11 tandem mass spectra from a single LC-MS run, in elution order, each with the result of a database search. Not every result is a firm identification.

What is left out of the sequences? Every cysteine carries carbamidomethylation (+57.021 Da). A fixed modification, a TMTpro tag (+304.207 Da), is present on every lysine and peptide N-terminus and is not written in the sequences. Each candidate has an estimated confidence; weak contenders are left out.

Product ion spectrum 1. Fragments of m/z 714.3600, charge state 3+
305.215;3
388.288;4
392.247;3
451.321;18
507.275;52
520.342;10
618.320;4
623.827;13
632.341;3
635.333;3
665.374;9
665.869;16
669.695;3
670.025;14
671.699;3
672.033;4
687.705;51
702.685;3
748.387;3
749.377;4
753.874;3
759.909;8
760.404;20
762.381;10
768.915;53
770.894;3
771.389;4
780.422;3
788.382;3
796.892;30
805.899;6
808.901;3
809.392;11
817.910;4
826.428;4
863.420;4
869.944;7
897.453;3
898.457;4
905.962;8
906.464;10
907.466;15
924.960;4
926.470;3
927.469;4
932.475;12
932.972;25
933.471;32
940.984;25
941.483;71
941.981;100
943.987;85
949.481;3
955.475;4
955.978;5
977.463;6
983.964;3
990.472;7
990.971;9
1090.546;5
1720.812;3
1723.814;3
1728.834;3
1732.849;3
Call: SDQNNNIRNYS(+79.97)K (almost certain)
Fragment annotation: 451.321 y1, 618.320 y2, 753.874 y9++, 817.910 y10++, 392.247 b1, 507.275 b2, 635.333 b3, 749.377 b4, 863.420 b5, 977.463 b6, 1090.546 b7, 623.827 b8++, 762.381 b10++, 520.342 y2-H3PO4, 768.915 y10-H3PO4++, 808.901 y10-H2O++, 809.392 y10-NH3++, 826.428 y11-H3PO4++, 796.892 b11-H3PO4++, 305.215 intact tag

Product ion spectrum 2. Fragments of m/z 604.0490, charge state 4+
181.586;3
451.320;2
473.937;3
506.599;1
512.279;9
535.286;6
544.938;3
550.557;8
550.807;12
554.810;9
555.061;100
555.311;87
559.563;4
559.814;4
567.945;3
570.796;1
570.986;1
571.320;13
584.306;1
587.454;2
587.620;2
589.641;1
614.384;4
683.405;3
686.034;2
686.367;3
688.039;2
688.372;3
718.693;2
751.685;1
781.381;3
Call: NNKNS(+79.97)RDDS(+79.97)YK (highly likely)
Fragment annotation: 451.320 y1, 614.384 y2, 781.381 y3, 506.599 b7+++, 544.938 b8+++, 683.405 y3-H3PO4, 535.286 y6-H3PO4++

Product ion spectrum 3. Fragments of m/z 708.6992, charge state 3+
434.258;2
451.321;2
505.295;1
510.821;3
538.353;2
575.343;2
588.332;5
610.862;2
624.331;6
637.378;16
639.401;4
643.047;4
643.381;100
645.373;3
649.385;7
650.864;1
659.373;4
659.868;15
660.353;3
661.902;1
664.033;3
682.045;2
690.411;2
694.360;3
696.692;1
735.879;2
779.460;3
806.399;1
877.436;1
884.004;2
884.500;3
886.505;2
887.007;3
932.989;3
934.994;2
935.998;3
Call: EAT(+79.97)KEAS(+79.97)TSK (almost certain)
Fragment annotation: 451.321 y1, 538.353 y2, 639.401 y3, 806.399 y4, 877.436 y5, 434.258 b1, 505.295 b2, 624.331 b5++, 779.460 y5-H3PO4, 588.332 b3-H3PO4, 510.821 b4-H3PO4++, 575.343 b5-H3PO4++, 610.862 b6-H3PO4++, 694.360 b7-H3PO4++

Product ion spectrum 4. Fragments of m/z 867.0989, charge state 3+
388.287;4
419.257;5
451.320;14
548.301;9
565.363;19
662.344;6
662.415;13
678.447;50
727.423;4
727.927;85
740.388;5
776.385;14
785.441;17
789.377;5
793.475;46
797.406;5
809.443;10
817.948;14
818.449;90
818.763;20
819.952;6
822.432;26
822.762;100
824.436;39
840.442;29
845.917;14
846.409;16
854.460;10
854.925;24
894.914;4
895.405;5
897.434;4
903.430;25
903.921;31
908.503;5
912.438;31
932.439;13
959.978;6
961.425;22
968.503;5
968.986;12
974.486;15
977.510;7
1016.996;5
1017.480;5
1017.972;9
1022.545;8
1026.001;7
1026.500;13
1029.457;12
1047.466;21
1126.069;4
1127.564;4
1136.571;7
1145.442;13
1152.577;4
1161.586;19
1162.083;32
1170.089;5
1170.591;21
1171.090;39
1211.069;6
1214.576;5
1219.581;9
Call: NENNSS(+79.97)DKNDDINK (more likely than not) / NENNS(+79.97)SDKNDDINK (less likely)
The doubt is over which residue is modified.
Fragment annotation, assuming the first: 451.320 y1, 565.363 y2, 678.447 y3, 793.475 y4, 908.503 y5, 1022.545 y6, 727.927 y7++, 785.441 y8++, 1026.500 y12++, 419.257 b1, 548.301 b2, 662.344 b3, 776.385 b4, 1145.442 b7, 789.377 b8++, 961.425 b11++, 1017.972 b12++, 819.952 y9-H3PO4++, 977.510 y12-H3PO4++, 932.439 b6-H3PO4, 1047.466 b7-H3PO4, 740.388 b8-H3PO4++, 797.406 b9-H3PO4++, 854.925 b10-H3PO4++, 894.914 b10-H2O++, 895.405 b10-NH3++, 968.986 b12-H3PO4++, 1026.001 b13-H3PO4++

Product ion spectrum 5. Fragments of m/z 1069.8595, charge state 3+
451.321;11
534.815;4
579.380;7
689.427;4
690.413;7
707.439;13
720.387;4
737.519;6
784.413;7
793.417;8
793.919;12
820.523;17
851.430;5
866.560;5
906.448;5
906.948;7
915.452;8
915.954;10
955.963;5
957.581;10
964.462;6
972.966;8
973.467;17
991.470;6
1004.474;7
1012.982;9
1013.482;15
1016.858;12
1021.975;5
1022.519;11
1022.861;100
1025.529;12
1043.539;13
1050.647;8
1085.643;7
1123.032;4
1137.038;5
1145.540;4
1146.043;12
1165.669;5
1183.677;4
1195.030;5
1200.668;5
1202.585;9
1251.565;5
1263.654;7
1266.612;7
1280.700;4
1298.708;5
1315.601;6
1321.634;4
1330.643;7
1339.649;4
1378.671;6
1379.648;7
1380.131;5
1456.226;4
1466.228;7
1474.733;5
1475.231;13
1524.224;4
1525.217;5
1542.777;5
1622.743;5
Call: KET(+79.97)TDDEDEQQDQHLQQK (about even) / KETT(+79.97)DDEDEQQDQHLQQK (about even)
The doubt is over which residue is modified.
Fragment annotation, assuming the first: 451.321 y1, 579.380 y2, 707.439 y3, 820.523 y4, 957.581 y5, 1085.643 y6, 1200.668 y7, 793.417 y10++, 915.452 y12++, 972.966 y13++, 737.519 b1, 866.560 b2, 1263.654 b5, 1378.671 b6, 1622.743 b8, 689.427 y3-H2O, 690.413 y3-NH3, 534.815 y6-NH3++, 720.387 y9-NH3++, 784.413 y10-H2O++, 906.448 y12-H2O++, 906.948 y12-NH3++, 964.462 y13-NH3++, 1021.975 y14-NH3++, 1050.647 b4-H3PO4, 1165.669 b5-H3PO4, 1280.700 b6-H3PO4, 1012.982 b12-H3PO4++, 1145.540 b14-H3PO4++, 793.919 y10++ iso1, 915.954 y12++ iso1, 973.467 y13++ iso1, 1013.482 b12-H3PO4++ iso1

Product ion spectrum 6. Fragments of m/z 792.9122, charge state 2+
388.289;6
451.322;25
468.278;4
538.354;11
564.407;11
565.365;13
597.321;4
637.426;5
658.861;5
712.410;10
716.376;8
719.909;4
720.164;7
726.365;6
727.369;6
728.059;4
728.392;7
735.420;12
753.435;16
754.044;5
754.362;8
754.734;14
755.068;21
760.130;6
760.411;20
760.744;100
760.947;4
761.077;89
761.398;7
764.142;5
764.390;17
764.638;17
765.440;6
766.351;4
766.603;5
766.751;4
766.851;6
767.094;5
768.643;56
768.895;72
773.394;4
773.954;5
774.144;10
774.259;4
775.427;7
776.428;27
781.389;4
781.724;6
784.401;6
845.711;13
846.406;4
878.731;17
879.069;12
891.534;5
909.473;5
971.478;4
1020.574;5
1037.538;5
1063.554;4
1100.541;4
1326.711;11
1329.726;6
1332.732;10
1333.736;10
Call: YEES(+79.97)IQK (highly likely)
Fragment annotation: 451.322 y1, 468.278 b1, 597.321 b2, 726.365 b3, 971.478 y5-NH3, 1100.541 y6-NH3, 784.401 prec-NH3++

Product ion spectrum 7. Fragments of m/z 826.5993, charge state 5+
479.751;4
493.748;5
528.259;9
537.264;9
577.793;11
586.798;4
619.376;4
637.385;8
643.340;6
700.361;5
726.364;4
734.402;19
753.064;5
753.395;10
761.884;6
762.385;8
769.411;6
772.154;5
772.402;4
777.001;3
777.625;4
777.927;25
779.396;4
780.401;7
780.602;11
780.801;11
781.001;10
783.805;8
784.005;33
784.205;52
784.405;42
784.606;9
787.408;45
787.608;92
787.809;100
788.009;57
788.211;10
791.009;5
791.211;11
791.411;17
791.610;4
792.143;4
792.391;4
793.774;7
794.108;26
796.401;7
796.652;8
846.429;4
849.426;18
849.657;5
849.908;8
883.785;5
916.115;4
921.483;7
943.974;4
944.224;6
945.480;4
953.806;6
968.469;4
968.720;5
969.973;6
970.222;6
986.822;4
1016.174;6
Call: NISDDHSVLNNNS(+79.97)KNS(+79.97)VAHYERNDEGK (more likely than not) / NISDDHS(+79.97)VLNNNS(+79.97)KNSVAHYERNDEGK (less likely) / NISDDHS(+79.97)VLNNNSKNS(+79.97)VAHYERNDEGK (less likely)
The doubt is over which residue is modified.
Fragment annotation, assuming the first: 637.385 y3, 726.364 y9++, 761.884 y10++, 619.376 b3, 734.402 b4, 849.426 b5, 493.748 b6++, 537.264 b7++, 586.798 b8++, 643.340 b9++, 700.361 b10++, 968.469 b6-H2O, 528.259 b7-H2O++, 577.793 b8-H2O++, 762.385 y10++ iso1

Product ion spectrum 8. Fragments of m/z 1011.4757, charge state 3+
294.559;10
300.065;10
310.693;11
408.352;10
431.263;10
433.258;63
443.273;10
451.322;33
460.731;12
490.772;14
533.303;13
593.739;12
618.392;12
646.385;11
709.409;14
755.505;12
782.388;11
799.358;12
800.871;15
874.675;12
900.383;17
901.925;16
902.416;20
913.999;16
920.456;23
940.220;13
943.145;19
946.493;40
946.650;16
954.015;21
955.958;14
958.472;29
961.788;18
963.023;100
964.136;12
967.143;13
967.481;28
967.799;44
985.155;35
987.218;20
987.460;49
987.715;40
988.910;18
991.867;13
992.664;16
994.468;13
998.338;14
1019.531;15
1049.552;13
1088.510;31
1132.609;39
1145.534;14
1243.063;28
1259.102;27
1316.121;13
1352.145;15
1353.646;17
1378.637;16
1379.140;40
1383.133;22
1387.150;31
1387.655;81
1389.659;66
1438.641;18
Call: NNINCVITTNNCYS(+79.97)DREEK (highly likely)
Fragment annotation: 451.322 y1, 709.409 y3, 433.258 y4++, 490.772 y5++, 900.383 y11++, 533.303 b2, 646.385 b3, 920.456 b5, 1019.531 b6, 1132.609 b7, 1049.552 y6-H3PO4, 800.871 y10-H3PO4++, 901.925 y12-H3PO4++, 958.472 y13-H3PO4++, 618.392 a3

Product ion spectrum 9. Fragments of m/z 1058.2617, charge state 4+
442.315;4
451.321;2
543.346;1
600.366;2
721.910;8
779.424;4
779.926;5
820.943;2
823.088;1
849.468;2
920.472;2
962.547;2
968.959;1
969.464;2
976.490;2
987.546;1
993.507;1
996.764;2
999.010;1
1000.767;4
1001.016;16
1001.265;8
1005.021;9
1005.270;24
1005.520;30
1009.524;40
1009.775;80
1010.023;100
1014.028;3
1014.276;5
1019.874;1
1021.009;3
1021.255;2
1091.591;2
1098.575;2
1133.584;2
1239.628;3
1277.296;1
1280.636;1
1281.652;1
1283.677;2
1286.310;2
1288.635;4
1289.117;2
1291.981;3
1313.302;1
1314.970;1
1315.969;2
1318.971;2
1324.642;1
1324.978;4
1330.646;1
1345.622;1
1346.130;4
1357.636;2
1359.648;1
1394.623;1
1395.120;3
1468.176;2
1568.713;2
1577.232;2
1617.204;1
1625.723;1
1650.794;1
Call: TENSLLENNSNENKS(+79.97)ET(+79.97)DNENSDKK (more likely than not) / TENSLLENNS(+79.97)NENKSET(+79.97)DNENSDKK (less likely)
The doubt is over which residue is modified.
Fragment annotation, assuming the first: 451.321 y1, 442.315 y2++, 543.346 y4++, 600.366 y5++, 721.910 y7++, 779.424 y8++, 849.468 b5, 962.547 b6, 1091.591 b7, 1098.575 b14++, 1394.623 b18++, 820.943 y9-H3PO4++, 968.959 y11-H3PO4++, 1345.622 b18-H3PO4++, 779.926 y8++ iso1, 969.464 y11-H3PO4++ iso1, 1346.130 b18-H3PO4++ iso1, 1395.120 b18++ iso1

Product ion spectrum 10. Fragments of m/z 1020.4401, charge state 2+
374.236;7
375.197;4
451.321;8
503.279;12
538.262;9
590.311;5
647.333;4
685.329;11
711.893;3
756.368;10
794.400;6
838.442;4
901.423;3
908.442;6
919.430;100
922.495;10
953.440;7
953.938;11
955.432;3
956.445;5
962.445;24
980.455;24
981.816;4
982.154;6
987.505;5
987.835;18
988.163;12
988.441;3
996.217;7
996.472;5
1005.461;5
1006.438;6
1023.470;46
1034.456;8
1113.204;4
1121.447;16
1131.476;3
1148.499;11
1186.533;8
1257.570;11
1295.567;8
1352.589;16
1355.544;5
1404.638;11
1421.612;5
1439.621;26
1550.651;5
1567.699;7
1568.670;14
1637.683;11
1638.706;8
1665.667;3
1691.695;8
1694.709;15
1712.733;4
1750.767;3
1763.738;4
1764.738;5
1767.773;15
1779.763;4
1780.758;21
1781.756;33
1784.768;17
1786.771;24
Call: S(+79.97)ESGFNDYAFYAER (almost certain)
Fragment annotation: 375.197 y3, 538.262 y4, 685.329 y5, 756.368 y6, 919.430 y7, 1034.456 y8, 1148.499 y9, 1295.567 y10, 1352.589 y11, 1439.621 y12, 1568.670 y13, 1121.447 b7, 1355.544 b9, 1665.667 b11, 901.423 y7-H2O, 1131.476 y9-NH3, 1421.612 y12-H2O, 1550.651 y13-H2O, 503.279 b2-H3PO4, 590.311 b3-H3PO4, 647.333 b4-H3PO4, 794.400 b5-H3PO4, 908.442 b6-H3PO4, 1023.470 b7-H3PO4, 1186.533 b8-H3PO4, 1257.570 b9-H3PO4, 1404.638 b10-H3PO4, 1567.699 b11-H3PO4, 1767.773 b13-H3PO4, 1637.683 a11

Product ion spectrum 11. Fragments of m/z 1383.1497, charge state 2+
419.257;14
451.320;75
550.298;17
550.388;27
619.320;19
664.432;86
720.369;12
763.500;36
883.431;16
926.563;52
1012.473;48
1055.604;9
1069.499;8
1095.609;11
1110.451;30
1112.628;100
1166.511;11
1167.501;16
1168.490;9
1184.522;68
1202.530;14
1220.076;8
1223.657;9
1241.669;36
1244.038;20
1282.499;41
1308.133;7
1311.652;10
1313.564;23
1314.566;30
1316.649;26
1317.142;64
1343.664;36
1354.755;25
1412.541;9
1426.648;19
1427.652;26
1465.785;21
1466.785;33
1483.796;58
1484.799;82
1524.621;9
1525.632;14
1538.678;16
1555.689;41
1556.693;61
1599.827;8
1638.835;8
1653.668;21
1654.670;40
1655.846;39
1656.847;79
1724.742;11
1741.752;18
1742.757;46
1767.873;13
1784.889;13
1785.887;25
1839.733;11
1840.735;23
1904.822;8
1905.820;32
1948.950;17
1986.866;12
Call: NMS(+79.97)TYEGDELEGEYVNVK (more likely than not) / NMST(+79.97)YEGDELEGEYVNVK (less likely)
The doubt is over which residue is modified.
Fragment annotation, assuming the first: 451.320 y1, 550.388 y2, 664.432 y3, 763.500 y4, 926.563 y5, 1055.604 y6, 1112.628 y7, 1241.669 y8, 1354.755 y9, 1483.796 y10, 1655.846 y12, 1784.889 y13, 419.257 b1, 550.298 b2, 1110.451 b6, 1282.499 b8, 1524.621 b10, 1653.668 b11, 1839.733 b13, 1095.609 y7-NH3, 1223.657 y8-H2O, 1465.785 y10-H2O, 1767.873 y13-NH3, 619.320 b3-H3PO4, 720.369 b4-H3PO4, 883.431 b5-H3PO4, 1012.473 b6-H3PO4, 1069.499 b7-H3PO4, 1184.522 b8-H3PO4, 1313.564 b9-H3PO4, 1426.648 b10-H3PO4, 1555.689 b11-H3PO4, 1741.752 b13-H3PO4, 1904.822 b14-H3PO4, 1314.566 b9-H3PO4 iso1, 1427.652 b10-H3PO4 iso1, 1466.785 y10-H2O iso1, 1484.799 y10 iso1, 1525.632 b10 iso1, 1556.693 b11-H3PO4 iso1, 1654.670 b11 iso1, 1785.887 y13 iso1

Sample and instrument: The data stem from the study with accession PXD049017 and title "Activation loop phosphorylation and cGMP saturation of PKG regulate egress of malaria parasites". The biological source of the sample is Plasmodium falciparum 3D7. Recorded for this sample: strain: 3D7; material: schizonts; treatment: compound 2 for 2 h then washout for 15 min; extract: phosphopeptides (SMOAC TiO2 and Fe-NTA), high pH reversed-phase fraction; tmt mix: PKG-GFP control, pkg T695A and pkg T695E lines (rapamycin treated), 3 biological x 2 technical replicates; fraction: 4. Proteins were subjected to digestion with trypsin. Acquisition: CID on Orbitrap Eclipse.